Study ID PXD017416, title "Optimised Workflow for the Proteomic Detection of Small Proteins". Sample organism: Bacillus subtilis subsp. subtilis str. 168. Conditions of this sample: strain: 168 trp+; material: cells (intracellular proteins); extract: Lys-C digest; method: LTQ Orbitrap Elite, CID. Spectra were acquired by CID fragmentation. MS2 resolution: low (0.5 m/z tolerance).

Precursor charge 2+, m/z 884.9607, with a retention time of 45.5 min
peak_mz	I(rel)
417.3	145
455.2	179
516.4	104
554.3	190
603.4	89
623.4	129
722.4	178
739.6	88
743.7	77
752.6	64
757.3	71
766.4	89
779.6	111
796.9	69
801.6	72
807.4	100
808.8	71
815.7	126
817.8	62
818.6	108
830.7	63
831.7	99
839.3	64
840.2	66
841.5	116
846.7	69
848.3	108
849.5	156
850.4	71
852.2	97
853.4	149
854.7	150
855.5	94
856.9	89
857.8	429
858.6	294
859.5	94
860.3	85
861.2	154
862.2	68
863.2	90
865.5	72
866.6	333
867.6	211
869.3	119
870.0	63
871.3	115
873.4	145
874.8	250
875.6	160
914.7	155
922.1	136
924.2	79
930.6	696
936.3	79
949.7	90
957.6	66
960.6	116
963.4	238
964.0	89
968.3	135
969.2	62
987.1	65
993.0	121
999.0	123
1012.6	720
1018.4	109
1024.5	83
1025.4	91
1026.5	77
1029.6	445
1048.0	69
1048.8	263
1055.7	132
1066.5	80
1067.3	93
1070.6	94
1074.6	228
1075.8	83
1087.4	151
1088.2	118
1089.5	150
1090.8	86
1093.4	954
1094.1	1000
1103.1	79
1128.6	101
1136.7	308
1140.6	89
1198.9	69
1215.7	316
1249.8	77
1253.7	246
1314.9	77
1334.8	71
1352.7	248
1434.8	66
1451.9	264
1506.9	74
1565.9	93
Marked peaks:
y4+	417.3
y5+	516.4
y7+	743.7
y8+	857.8
y9+	914.7
y10+	1029.6
y11+	1128.6
y12+	1215.7
y13+	1314.9
y16++	815.7
b4+	455.2
b5+	554.3
b11+	1140.6
b12+	1253.7
b13+	1352.7
b14+	1451.9
b15+	1565.9
b6-H2O+	623.4
b13-H2O+	1334.8
b14-NH3+	1434.8
b7-H2O+ or y14++	722.4
Hits:
1. [Delta:H(2)C(2)]-LDAEVSVDGNNLVVNGK: 90%
Error: +3.7 ppm
Matched intensity: 24%
Backbone bonds with an ion: 13 of 16
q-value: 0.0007
Protein: Glyceraldehyde-3-phosphate dehydrogenase 1 (gapA, P09124)
Taxon: Bacillus subtilis
Measured neutral mass: 1767.907 Da
Order not fixed by the main ion series: D2-E4, G16-K17